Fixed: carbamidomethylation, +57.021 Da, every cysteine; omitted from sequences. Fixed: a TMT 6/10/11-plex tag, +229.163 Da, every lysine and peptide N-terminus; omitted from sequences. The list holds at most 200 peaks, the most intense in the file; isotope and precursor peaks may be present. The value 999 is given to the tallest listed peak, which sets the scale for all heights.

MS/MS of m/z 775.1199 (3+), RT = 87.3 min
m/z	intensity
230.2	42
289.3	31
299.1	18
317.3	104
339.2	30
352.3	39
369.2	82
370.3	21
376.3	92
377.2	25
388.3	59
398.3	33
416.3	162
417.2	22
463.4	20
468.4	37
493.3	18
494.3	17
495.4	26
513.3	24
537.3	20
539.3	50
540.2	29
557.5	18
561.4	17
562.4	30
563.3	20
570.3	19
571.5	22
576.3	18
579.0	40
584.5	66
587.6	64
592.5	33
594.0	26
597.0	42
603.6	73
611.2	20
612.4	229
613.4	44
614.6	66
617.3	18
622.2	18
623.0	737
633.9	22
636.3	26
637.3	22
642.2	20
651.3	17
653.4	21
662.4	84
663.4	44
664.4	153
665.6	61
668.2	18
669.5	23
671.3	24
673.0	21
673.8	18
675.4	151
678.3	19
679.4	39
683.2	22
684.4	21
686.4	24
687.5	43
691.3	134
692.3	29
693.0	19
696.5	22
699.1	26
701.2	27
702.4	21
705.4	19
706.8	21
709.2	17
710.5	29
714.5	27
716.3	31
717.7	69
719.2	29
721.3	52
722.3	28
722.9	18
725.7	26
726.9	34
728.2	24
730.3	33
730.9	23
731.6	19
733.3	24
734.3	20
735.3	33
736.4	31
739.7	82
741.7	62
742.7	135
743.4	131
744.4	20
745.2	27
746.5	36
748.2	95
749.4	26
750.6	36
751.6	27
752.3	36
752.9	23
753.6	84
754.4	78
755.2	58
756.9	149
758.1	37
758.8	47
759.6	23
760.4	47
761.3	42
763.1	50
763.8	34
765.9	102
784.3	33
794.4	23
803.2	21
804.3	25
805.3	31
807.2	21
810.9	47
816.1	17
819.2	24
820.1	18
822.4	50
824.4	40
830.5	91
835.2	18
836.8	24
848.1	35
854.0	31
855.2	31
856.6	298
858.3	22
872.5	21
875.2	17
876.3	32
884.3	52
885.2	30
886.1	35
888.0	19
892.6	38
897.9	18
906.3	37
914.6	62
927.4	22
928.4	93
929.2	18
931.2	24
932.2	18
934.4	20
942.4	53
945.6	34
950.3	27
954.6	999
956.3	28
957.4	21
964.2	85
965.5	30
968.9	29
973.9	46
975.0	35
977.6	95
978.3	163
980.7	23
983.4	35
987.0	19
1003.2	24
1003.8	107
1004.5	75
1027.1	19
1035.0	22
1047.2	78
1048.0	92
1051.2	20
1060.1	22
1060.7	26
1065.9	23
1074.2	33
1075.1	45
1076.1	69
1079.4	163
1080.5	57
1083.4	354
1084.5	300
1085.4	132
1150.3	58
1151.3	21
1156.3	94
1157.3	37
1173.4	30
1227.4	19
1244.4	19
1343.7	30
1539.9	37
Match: SVPVPLQEAPQQRPVVPPR (0.99)
Modified residues: only the fixed ones; Calculated mass: 2322.3375 Da; Bonds covered: 9 of 18; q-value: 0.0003; Neutral mass: 2322.338 Da
Fragment annotation: 317.3 b1, 369.2 y3, 370.3 y3 isotope, 388.3 a2, 416.3 b2, 417.2 b2 isotope, 513.3 b3, 612.4 b4, 613.4 b4 isotope, 623.0 y11^2+, 664.4 y6, 743.4 b12-H2O^2+, 822.4 b6, 830.5 b13^2+, 856.6 y15^2+, 928.4 b15^2+, 954.6 y17^2+, 978.3 b16^2+

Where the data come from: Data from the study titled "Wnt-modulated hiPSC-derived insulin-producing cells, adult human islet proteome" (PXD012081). Taxonomy: Homo sapiens. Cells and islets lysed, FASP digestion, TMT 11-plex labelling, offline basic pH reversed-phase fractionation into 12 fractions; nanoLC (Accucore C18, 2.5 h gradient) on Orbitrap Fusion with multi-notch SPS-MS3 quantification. The sample: run type: fraction series; material: hiPSC-derived pancreatic endocrine cells and adult pancreatic islets (mixed in TMT pool); extract: basic pH reversed-phase peptide fraction. Digestion protease: trypsin. Mass spectrometer Orbitrap Fusion, fragmentation CID. Low-resolution MS/MS; allow 0.5 m/z on fragment masses.